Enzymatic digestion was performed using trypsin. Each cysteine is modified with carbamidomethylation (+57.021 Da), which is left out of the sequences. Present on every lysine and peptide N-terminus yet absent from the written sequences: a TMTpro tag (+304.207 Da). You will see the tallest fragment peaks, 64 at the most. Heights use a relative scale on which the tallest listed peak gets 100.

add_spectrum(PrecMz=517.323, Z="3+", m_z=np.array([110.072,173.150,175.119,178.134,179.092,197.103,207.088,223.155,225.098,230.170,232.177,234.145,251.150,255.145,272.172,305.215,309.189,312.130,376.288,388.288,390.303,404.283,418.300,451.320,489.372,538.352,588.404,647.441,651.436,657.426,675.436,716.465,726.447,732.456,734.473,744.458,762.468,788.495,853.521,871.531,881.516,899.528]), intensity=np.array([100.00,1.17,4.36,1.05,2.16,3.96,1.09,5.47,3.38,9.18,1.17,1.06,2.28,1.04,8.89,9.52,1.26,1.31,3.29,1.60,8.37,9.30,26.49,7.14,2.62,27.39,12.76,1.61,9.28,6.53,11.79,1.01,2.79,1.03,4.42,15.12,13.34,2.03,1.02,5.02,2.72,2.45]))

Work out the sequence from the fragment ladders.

Precursor: m/z 517.323; charge: 3+; neutral mass: 1548.947 Da.

y ladder as read from the C-terminus, with water plus a proton (19.018) as the base:
y1 451.320: +432.302 = K(+304.21)
y2 538.352: +87.032 = S
y3 651.436: +113.084 = L/I
y4 788.495: +137.059 = H
How far from the last y ion to MH+? 761.46 = a gap, not read here

b ladder, read from the N-terminal end, beginning with a proton (1.007):
b1 418.300: +417.293 = L/I with the terminal +304.21
b3 588.404: +170.104 = a gap that may be A + V, or G + L/I (this step gives no order)
b4 675.436: +87.032 = S
b5 762.468: +87.032 = S
b6 899.528: +137.060 = H
Going from the last b ion to the whole peptide (MH+ minus water): 632.42 = a gap, not read here

Partial sequence: L<gap 170.104>SSHLSK. L stands for leucine or isoleucine, which have the same mass.

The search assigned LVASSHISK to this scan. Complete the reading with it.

VA accounts for the 170.104 gap (calc. 170.106).
The whole peptide comes to 1548.948 Da, against 1548.947 measured.

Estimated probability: 99%
Fragment annotation:
* 110.072 = immonium H
* 197.103 = int. SH-CO
* 207.088 = int. SH-H2O
* 223.155 = int. HI-CO
* 225.098 = int. SH
* 251.150 = int. HI
* 305.215 = whole tag
* 312.130 = int. SSH
* 390.303 = a1
* 418.300 = b1
* 451.320 = y1
* 489.372 = a2
* 538.352 = y2
* 588.404 = b3
* 647.441 = a4
* 651.436 = y3
* 657.426 = b4-H2O
* 675.436 = b4
* 734.473 = a5
* 744.458 = b5-H2O
* 762.468 = b5
* 788.495 = y4
* 871.531 = a6
* 881.516 = b6-H2O
* 899.528 = b6